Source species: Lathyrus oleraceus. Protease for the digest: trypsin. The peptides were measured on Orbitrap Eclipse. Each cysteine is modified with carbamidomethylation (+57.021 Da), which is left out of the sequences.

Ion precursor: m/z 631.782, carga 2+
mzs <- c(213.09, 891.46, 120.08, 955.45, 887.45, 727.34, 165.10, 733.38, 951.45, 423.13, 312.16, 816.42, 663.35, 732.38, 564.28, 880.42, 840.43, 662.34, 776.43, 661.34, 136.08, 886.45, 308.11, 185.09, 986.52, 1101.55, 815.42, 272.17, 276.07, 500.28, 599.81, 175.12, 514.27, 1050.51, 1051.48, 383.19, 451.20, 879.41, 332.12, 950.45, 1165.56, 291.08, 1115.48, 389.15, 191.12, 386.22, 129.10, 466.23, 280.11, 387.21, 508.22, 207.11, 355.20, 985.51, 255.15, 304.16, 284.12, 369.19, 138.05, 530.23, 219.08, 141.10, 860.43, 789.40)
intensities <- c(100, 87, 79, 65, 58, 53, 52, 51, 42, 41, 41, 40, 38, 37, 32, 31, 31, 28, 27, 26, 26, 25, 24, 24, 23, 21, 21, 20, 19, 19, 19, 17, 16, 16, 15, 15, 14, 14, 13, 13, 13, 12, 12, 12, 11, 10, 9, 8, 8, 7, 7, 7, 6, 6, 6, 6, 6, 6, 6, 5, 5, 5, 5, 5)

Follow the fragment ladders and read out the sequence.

The neutral mass calculated from the precursor m/z 631.782 and charge 2+ is 1261.549 Da.

We read the y series from the C-terminus, starting from water plus a proton (19.018):
y1 175.12: +156.10 = R
y2 304.16: +129.04 = E
y3 451.20: +147.04 = M(+15.99)
y4 564.28: +113.08 = L/I
y5 727.34: +163.06 = Y
y6 840.43: +113.09 = L/I
y7 955.45: +115.02 = D
y8 1115.48: +160.03 = C(+57.02)
How far from the last y ion to MH+? 147.08 = F

b series, read from the N-terminus, beginning at a proton (1.007):
b2 308.11: +307.10 = a gap that may be C(+57.02) + F (this step gives no order)
b3 423.13: +115.02 = D

The matched peptide reads FCDLYLM[Oxidation]ER and has a calculated mass of 1261.547 Da. Note that the steps do not separate L from I.

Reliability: confident
Fragment ions: 175.12 [y1] | 304.16 [y2] | 451.20 [y3] | 564.28 [y4] | 727.34 [y5] | 840.43 [y6] | 955.45 [y7] | 1115.48 [y8] | 308.11 [b2] | 423.13 [b3] | 500.28 [y4-CH4SO] | 663.35 [y5-CH4SO] | 776.43 [y6-CH4SO] | 891.46 [y7-CH4SO] | 1051.48 [y8-CH4SO] | 280.11 [a2] | 389.15 [internal CDL] | 120.08 [imm(F)] | 136.08 [imm(Y)]